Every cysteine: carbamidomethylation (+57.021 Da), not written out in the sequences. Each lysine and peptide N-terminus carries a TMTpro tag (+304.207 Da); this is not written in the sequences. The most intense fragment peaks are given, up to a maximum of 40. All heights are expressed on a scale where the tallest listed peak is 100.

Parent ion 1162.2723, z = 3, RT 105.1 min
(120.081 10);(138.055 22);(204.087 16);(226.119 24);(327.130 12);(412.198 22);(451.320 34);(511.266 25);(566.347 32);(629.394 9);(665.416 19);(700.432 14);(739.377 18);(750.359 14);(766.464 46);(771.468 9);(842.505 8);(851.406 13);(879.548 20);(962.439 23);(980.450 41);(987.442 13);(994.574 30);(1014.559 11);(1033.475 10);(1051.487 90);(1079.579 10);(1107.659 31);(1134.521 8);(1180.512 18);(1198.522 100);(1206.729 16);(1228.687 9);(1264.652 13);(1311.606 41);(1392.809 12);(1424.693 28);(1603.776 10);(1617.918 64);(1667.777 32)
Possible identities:
1. DSGGETEAM(ox)LLNETVPQWVIDITVDK (99%)
Monoisotopic mass: 3483.7940 Da
Precursor mass error: +0.3 ppm
Share of listed intensity explained: 84%
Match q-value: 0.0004
Precursor neutral mass: 3483.795 Da
Stretches of unproven order: D1-E5, N12-E13, T14-V15, P16-Q17
Interpreted peaks: y1 = 451.320; y2 = 566.347; y3 = 665.416; y4 = 766.464; y5 = 879.548; y6 = 994.574; y7 = 1107.659; y8 = 1206.729; y9 = 1392.809; y11 = 1617.918; b5 = 750.359; b6 = 851.406; b7 = 980.450; b8 = 1051.487; b9 = 1198.522; b10 = 1311.606; b11 = 1424.693; b13 = 1667.777; b7-H2O = 962.439; b8-H2O = 1033.475; b9-CH4SO = 1134.521; b9-H2O = 1180.512; b13-CH4SO = 1603.776; internal PQ = 226.119; internal PQW = 412.198; internal VPQW = 511.266; internal PQWVID = 739.377

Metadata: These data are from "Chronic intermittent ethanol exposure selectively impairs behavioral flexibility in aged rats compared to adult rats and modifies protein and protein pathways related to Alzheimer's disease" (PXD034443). The sample was prepared from Rattus norvegicus. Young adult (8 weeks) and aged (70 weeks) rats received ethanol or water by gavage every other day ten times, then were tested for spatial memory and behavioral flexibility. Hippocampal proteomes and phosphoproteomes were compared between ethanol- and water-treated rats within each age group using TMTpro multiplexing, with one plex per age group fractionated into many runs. Recorded for this sample: material: hippocampus; time: young adult (8 weeks old at start); tmt mix: ethanol gavage and water gavage rats; fraction: 20. Proteolysis was carried out with trypsin. Data acquired on Q Exactive HF.